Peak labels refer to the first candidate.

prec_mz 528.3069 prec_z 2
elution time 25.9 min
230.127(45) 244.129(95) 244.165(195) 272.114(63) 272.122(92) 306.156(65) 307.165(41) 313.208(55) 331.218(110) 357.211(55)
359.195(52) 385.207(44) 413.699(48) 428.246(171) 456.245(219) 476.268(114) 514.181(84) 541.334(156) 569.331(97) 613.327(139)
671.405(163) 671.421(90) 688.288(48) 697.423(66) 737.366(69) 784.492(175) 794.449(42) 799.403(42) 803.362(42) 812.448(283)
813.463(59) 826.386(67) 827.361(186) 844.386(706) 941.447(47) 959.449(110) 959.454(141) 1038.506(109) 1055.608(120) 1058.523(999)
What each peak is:
671.405 → y6
385.207 → b4
456.245 → b5
357.211 → a4
1055.608 → parent
Call: TSPVAKDPLK (0.40) / TSPVAKDLPK (0.20) / something unlisted (0.40)
The peaks leave doubt about the order of one residue pair.

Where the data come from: Sample source (organism): Caulobacter vibrioides NA1000. The sample: strain: NA1000; material: whole cells. Cleavage enzyme: trypsin. The mass spectrometer was timsTOF Pro.